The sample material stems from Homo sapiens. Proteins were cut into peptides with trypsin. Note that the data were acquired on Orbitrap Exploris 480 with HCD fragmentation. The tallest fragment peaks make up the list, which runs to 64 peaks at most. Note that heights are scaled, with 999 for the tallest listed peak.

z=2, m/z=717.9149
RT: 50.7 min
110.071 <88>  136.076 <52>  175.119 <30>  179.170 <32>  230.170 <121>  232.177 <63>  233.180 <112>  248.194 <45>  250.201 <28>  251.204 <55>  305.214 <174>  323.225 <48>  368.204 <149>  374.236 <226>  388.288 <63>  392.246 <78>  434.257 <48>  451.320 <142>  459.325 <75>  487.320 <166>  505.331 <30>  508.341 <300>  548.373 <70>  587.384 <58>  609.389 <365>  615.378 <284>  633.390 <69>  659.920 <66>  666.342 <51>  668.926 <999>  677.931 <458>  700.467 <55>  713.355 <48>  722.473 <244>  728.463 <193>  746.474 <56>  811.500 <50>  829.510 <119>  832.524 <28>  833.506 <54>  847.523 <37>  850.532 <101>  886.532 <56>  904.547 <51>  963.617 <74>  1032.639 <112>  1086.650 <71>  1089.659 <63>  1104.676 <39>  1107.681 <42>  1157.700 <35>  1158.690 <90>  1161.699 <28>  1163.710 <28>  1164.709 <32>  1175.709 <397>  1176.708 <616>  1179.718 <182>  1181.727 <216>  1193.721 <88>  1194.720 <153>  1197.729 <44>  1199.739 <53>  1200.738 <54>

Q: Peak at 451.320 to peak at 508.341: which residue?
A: The spacing of 57.021 matches glycine (G), whose residue mass is 57.021.

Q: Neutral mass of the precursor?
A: It comes to 1433.815 Da, via (m/z − 1.00728) × 2.

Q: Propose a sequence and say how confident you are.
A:
* (tmtpro)-S(ph)LQLTGK(tmtpro) (confidence 0.99)

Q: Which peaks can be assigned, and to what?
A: 451.32 is y1, 508.34 is y2, 609.39 is y3, 722.47 is y4, 850.53 is y5, 963.62 is y6, 713.36 is b3, 832.52 is y5-H2O, 833.51 is y5-NH3, 487.32 is b2-H3PO4, 615.38 is b3-H3PO4, 728.46 is b4-H3PO4, 829.51 is b5-H3PO4, 886.53 is b6-H3PO4, 668.93 is precursor-H3PO4(2+), 305.21 is whole tag

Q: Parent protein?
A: SUN domain-containing ossification factor (SUCO, Q9UBS9), residues 1081 to 1087.

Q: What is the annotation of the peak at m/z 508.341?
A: Peak at m/z 508.341, assigned y2: the last 2 residues (GK), charge 1+.

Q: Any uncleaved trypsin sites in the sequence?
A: No, none.

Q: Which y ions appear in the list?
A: y1, y2, y3, y4, y5 and y6.